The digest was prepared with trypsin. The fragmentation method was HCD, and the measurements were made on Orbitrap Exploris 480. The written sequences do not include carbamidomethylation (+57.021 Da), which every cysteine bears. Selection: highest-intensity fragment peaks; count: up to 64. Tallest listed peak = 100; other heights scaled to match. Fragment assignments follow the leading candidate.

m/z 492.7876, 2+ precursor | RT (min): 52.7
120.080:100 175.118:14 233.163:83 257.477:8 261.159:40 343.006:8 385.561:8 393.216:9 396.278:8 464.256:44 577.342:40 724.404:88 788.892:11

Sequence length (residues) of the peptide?
8 amino acid residues.

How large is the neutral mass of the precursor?
The neutral mass is 983.561 Da, from (m/z − 1.00728) × 2.

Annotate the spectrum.
120.08 imm(F) | 175.12 y1+ | 233.16 a2+ | 261.16 b2+ | 393.22 y3+ | 464.26 y4+ | 577.34 y5+ | 724.40 y6+

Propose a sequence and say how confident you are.
1) FLFIAAFR (near certain, 98%)